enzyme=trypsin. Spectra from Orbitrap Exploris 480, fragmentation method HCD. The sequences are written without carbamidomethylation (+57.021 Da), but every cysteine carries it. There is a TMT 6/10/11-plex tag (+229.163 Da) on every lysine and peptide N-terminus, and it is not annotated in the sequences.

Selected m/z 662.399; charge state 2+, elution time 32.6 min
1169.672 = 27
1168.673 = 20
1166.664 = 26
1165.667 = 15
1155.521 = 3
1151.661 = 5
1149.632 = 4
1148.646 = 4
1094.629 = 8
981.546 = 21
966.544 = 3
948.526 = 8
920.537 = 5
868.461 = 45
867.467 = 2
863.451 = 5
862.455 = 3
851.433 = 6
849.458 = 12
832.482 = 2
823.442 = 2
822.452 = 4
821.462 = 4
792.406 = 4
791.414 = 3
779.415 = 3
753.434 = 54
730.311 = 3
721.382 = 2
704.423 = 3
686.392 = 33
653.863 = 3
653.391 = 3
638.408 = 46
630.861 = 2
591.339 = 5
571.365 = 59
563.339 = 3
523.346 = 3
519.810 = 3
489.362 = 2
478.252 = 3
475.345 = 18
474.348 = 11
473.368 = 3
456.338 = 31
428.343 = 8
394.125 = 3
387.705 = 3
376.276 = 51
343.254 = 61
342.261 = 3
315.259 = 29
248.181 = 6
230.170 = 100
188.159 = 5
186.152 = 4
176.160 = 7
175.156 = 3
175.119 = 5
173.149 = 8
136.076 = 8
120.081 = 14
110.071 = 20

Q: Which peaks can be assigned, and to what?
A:
* 136.076 = Imm-Y
* 230.170 = cleaved tag
* 315.259 = a1
* 343.254 = b1
* 376.276 = y1
* 394.125 = int N(+0.98)DY
* 428.343 = a2
* 456.338 = b2
* 475.345 = y2
* 571.365 = b3
* 638.408 = y3
* 653.391 = parent-H2O++
* 686.392 = b4
* 753.434 = y4
* 821.462 = a5
* 849.458 = b5
* 851.433 = y5-NH3
* 868.461 = y5
* 948.526 = b6
* 981.546 = y6

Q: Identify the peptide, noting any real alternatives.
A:
1) LIN(+0.98)DYVK: almost certain, 99%

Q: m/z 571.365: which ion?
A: The ion b3 gives the peak at m/z 571.365; it corresponds to the first 3 residues (LIN), charge 1+.

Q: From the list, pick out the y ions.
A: y1, y2, y3, y4, y5 and y6.

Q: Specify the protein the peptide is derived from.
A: Alpha-1-antichymotrypsin (SERPINA3, P01011), residues 179 to 185.

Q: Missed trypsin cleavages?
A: No site was missed.